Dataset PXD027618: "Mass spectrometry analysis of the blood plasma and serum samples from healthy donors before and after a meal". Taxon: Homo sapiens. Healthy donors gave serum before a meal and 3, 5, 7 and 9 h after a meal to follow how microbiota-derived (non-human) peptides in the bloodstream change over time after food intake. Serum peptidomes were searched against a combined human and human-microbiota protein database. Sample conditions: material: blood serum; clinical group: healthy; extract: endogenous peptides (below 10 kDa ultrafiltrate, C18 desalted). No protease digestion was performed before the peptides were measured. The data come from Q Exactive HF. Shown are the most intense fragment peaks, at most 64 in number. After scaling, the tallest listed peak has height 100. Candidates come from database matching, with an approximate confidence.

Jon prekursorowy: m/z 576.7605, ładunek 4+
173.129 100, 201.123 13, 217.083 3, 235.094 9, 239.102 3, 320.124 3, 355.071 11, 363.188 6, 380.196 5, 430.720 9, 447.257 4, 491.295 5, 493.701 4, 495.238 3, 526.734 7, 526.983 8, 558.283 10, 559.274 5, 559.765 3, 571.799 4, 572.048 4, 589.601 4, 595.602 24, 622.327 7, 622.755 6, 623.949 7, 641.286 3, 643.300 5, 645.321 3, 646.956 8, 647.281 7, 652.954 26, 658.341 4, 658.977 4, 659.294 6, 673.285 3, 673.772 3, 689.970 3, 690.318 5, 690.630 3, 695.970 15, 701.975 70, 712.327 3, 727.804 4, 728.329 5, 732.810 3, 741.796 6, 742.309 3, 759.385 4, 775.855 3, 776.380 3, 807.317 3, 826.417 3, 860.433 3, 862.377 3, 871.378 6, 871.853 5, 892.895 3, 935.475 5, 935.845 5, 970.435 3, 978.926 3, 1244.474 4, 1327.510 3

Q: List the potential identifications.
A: SIFGDHRDEEEETHMKKSE
Confidence: very strong, 99%

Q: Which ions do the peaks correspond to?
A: a2 = 173.129, b2 = 201.123, y2-18 = 217.083, y2 = 235.094, int(FGD) = 320.124, y3 = 363.188, y6^2 = 380.196, y7^2 = 430.720, y8^2 = 495.238, y17^4 = 526.734, y17^4 M+1 = 526.983, y9^2 = 559.765, y14^3 = 595.602, y5 = 622.327, y16^3 = 652.954, y17^3 = 701.975, y6 = 759.385, y7 = 860.433, y14^2 = 892.895, y16^2 = 978.926